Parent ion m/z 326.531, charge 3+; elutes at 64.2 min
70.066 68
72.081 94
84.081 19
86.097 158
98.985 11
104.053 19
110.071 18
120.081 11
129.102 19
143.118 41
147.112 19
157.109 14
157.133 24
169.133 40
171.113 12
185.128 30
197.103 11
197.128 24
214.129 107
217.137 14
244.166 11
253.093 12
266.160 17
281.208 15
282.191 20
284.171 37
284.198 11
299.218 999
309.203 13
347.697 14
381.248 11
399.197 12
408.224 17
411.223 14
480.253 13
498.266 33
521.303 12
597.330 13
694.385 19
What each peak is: P immonium 70.066; V immonium 72.081; K-NH3 immonium 84.081; L/I immonium 86.097; H immonium 110.071; y1-H2O 129.102; y1 147.112; a2 157.133; b2 185.128; y2-H2O 266.160; y2 284.171; b3 284.198; y6(2+) 347.697; b4 381.248; y3 399.197; int PVVD 411.223; y4-H2O 480.253; y4 498.266; y5 597.330; y6 694.385
Best candidate: LAVPVVDHK
Conf.: 0.99
Competing matches: none close
Intensity explained: 31% | Backbone bonds with an ion: 7 of 8 | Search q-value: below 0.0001 | Source protein: Tripartite motif-containing protein 3 (Trim3, Q9R1R2) | Position in protein: 374-382 | Species: Mus musculus

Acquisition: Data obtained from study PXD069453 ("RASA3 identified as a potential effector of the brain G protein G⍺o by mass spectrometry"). Sampled organism(s): Mus musculus. Sample details: material: whole brain lysate immunoprecipitate; treatment: anti-Gαo IP, GDP; dose: 100 µM nucleotide; extract: gel plug in-gel tryptic digest. Protein cleavage by trypsin. The data come from Q Exactive Plus.